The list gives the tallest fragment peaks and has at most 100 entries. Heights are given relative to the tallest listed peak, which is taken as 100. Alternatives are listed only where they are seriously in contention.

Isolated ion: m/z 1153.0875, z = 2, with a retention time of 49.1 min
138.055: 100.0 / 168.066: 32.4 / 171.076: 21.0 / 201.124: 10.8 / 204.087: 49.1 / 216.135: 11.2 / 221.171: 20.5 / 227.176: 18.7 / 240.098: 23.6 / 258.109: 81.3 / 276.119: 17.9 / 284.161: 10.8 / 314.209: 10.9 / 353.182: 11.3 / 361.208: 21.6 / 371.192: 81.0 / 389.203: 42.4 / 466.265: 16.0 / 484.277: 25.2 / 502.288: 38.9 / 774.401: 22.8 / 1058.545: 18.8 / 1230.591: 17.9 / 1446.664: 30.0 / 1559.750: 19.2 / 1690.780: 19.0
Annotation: 774.401 -> y7; 1058.545 -> y10; 1230.591 -> y12; 1446.664 -> y14; 1559.750 -> y15; 1690.780 -> y16; 276.119 -> b3; 389.203 -> b4; 502.288 -> b5; 171.076 -> b2-18; 258.109 -> b3-18; 371.192 -> b4-18; 484.277 -> b5-18; 361.208 -> a4; 201.124 -> internal-SI; 216.135 -> internal-SK; 227.176 -> internal-II; 314.209 -> internal-SII
Suggested sequence: STSIIIMLTDGDANVGESKPEK 90%
PTMs: none
Calculated mass: 2304.1519 Da
Precursor mass error: +3.7 ppm
Matched intensity: 66%
Backbone bonds with an ion: 9 of 21
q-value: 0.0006
Precursor neutral mass: 2304.160 Da
Stretches of unproven order: S1-S3, T9-D10, G11-D12, A13-V15, G16-K22

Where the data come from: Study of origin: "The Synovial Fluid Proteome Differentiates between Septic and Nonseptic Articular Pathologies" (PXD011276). Species of origin: Equus caballus. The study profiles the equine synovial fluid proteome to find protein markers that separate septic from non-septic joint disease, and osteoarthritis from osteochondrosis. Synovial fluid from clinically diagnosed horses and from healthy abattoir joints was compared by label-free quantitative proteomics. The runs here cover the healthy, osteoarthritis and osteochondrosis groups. Recorded for this sample: material: synovial fluid; health: healthy; collection: post mortem, abattoir; extract: ProteoMiner low-abundance protein enrichment, on-bead tryptic digest. The peptides result from digestion with trypsin. Source instrument: Q Exactive.